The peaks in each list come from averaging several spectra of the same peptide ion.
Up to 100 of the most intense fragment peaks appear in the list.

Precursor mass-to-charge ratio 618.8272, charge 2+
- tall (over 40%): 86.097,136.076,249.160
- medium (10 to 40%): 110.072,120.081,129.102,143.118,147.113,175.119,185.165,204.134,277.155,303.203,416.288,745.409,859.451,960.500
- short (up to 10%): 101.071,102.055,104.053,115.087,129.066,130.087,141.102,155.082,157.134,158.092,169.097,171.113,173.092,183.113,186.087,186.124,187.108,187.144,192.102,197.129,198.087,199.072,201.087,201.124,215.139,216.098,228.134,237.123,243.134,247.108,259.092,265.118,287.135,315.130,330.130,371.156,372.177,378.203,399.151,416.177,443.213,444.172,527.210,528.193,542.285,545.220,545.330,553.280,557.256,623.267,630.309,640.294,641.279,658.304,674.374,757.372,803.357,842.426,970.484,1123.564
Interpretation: IYTNAEELVGK
P(correct): 99%
Mods: none
Calculated mass: 1235.6398 Da
Bonds covered: 10 of 10
From protein: Outer membrane lipoprotein RcsF (rcsF, P69411)
Protein positions: 51-61
Species: Escherichia coli
Fragment ions:
- 147.113: y1+ +K
- 204.134: y2+ +G
- 303.203: y3+ +V
- 416.288: y4+ +L
- 545.330: y5+ +E
- 674.374: y6+ +E
- 745.409: y7+ +A
- 859.451: y8+ +N
- 960.500: y9+ +T
- 1123.564: y10+ +Y
- 277.155: b2+ +IY
- 378.203: b3+ +T
- 129.102: y1-H2O+
- 130.087: y1-NH3+
- 186.124: y2-H2O+
- 187.108: y2-NH3+
- 842.426: y8-NH3+
- 553.280: y10-H2O++
- 803.357: b7-H2O+
- 249.160: a2+
- 158.092: int. NA-CO
- 173.092: int. AE-CO
- 186.087: int. NA
- 198.087: int. TN-H2O
- 201.087: int. AE
- 215.139: int. EL-CO
- 216.098: int. TN
- 237.123: int. YT-CO
- 243.134: int. EL
- 247.108: int. YT-H2O
- 259.092: int. EE
- 265.118: int. YT
- 287.135: int. TNA
- 315.130: int. NAE
- 330.130: int. AEE
- 372.177: int. EEL
- 416.177: int. TNAE
- 443.213: int. AEEL
- 444.172: int. NAEE
- 86.097: imm(L/I)
- 102.055: imm(E)
- 136.076: imm(Y)

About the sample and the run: The biological source of the sample is Escherichia coli. The fragments were produced by HCD.